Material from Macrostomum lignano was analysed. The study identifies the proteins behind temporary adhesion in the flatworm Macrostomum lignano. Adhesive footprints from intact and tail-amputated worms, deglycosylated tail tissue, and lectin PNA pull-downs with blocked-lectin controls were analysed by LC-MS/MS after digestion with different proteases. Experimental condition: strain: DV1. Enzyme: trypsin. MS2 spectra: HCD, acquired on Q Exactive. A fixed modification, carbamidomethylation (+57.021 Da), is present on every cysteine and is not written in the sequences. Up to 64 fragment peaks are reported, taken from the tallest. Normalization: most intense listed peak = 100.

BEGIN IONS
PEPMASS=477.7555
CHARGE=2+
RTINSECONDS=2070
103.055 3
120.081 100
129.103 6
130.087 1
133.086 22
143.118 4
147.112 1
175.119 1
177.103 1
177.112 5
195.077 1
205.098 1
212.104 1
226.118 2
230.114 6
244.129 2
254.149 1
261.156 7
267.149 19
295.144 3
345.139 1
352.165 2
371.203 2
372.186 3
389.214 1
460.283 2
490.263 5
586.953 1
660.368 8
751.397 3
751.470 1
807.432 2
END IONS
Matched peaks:
120.081 → Imm-F
267.149 → a2
660.368 → y6
261.156 → y2
230.114 → internal TQ
129.103 → y1-H2O
490.263 → y4
295.144 → b2
372.186 → y3-NH3
352.165 → b3
807.432 → y7
244.129 → y2-NH3
371.203 → y3-H2O
212.104 → internal TQ-H2O
205.098 → internal FG
130.087 → y1-NH3
177.103 → internal FG-CO
389.214 → y3
147.112 → y1
Putative peptide: FFGITQNK, high
Monoisotopic mass: 953.4971 Da | Intensity explained: 79% | From protein: WSC domain-containing protein (BOX15_Mlig024181g1, A0A267DDF4) | Observed mass: 953.496 Da